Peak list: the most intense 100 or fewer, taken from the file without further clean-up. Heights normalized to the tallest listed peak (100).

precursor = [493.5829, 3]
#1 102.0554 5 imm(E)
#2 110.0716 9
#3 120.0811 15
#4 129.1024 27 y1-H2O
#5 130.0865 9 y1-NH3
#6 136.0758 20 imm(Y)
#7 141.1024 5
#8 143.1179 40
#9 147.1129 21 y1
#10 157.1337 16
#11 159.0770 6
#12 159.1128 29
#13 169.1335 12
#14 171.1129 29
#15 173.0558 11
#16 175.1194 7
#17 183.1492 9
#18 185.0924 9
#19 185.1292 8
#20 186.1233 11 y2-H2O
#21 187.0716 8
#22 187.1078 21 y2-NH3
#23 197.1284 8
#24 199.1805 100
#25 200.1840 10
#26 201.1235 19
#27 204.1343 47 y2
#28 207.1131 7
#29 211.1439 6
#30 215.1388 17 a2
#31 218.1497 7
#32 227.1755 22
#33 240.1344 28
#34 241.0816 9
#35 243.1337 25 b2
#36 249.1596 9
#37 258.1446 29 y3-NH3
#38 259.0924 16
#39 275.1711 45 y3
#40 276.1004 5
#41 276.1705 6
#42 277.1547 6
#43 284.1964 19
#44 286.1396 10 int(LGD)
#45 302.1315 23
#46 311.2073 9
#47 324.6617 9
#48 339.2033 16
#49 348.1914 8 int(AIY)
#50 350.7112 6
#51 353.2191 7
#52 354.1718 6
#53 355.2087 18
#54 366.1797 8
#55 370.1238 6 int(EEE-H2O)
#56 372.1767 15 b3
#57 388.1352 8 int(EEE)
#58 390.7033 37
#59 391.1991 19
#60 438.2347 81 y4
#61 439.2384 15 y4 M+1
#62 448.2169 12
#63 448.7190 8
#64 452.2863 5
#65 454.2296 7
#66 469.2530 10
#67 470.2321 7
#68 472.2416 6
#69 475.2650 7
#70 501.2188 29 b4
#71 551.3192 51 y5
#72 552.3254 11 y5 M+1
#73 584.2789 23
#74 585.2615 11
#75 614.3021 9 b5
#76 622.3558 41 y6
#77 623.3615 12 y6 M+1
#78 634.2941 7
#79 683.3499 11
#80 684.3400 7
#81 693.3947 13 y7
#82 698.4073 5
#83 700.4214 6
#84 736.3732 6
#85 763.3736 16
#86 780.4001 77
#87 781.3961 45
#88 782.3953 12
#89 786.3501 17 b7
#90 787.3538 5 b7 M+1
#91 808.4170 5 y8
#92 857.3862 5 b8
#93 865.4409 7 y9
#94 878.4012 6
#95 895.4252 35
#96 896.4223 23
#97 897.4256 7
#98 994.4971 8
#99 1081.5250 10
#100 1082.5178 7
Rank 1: IEEELGDAAIYAGK (99%)
Mods: none; Explained intensity: 38%; Precursor neutral mass: 1477.727 Da
Likely also present: IIGLSVDPVDNHAK (3+), giving y2 218.1497, b2 227.1755, b3 284.1964, y3 355.2087, y4 469.2530, y5 584.2789, y6 683.3499, b7 698.4073, y7 780.4001, y8 895.4252, y9 994.4971, y10 1081.5250

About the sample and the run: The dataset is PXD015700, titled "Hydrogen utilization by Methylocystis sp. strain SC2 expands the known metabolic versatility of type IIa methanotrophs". Source species: Methylocystis hydrogenophila. Sample details: strain: SC2; material: cells. Digestion protease: trypsin. Instrument for these spectra: Q Exactive.